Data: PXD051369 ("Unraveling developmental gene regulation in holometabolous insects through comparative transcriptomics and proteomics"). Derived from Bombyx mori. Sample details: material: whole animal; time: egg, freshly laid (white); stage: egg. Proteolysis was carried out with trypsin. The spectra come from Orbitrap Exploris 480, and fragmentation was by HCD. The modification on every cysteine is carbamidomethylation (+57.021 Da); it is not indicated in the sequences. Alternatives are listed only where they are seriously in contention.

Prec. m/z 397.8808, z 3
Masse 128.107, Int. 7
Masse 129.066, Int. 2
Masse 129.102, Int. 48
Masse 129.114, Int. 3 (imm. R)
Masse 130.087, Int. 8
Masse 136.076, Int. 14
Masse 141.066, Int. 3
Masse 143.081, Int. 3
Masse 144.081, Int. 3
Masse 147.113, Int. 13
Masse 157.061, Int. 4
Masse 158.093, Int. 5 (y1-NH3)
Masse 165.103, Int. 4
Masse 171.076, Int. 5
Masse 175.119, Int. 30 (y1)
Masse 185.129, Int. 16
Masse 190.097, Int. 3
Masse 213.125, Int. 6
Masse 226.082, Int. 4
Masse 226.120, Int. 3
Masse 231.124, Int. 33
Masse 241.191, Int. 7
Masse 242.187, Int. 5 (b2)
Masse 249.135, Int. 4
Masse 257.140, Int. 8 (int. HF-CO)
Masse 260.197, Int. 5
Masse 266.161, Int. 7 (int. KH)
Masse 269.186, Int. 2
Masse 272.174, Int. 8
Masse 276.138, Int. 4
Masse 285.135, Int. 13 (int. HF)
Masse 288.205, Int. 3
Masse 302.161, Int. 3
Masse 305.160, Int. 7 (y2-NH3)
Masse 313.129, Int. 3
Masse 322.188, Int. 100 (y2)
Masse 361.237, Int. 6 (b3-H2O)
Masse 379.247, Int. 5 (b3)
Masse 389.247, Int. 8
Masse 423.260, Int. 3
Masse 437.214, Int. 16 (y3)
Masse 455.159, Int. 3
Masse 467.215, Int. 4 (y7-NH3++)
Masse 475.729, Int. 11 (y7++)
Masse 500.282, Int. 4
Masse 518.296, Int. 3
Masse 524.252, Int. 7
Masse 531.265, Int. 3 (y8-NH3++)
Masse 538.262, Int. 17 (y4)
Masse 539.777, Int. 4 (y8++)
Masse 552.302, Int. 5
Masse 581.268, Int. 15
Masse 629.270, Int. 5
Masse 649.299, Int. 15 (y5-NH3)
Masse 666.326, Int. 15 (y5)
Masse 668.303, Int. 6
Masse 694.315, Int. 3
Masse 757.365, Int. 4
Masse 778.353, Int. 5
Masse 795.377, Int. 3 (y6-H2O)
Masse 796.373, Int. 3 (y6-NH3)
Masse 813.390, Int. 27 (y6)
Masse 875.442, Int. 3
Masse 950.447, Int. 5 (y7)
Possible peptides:
* LKHFQTDFR, probability 99%
Elemental formula: C55H82N16O14 | Calculated mass: 1190.6196 Da | Precursor error: +0.8 ppm | Intensity explained: 51% | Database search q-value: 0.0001 | Neutral mass: 1190.621 Da | Order not shown by the fragments: none